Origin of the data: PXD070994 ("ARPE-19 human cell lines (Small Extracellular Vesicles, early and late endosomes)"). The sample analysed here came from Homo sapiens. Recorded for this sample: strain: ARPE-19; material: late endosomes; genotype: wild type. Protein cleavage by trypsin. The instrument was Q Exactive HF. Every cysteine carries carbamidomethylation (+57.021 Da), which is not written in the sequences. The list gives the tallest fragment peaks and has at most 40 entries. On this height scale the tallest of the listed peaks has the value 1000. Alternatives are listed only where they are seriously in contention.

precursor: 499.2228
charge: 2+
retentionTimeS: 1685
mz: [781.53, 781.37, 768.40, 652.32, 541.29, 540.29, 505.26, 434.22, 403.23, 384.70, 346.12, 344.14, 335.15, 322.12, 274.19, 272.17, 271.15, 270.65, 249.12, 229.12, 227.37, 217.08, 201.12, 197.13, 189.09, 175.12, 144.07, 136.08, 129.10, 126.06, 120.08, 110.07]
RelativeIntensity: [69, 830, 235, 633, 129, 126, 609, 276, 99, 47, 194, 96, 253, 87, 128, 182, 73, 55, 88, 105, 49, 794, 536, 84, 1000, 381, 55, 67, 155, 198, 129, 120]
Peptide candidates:
1. SEEFAVCR (secure, 99%)
Modified residues: only the fixed ones
Elemental formula: C41H64N12O15S
Precursor error: -2.4 ppm
Share of listed intensity explained: 65%
Bond coverage: 6 of 7
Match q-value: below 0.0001
Protein match: Interferon gamma receptor 1 (IFNGR1, P15260)
Protein's organism: Homo sapiens
Neutral mass: 996.431 Da
Peak labels:
| m/z | ion |
|---|---|
| 175.12 | y1 |
| 335.15 | y2 |
| 434.22 | y3 |
| 505.26 | y4 |
| 652.32 | y5 |
| 781.37 | y6 |
| 217.08 | b2 |
| 346.12 | b3 |
| 189.09 | a2 |
| 120.08 | imm. F |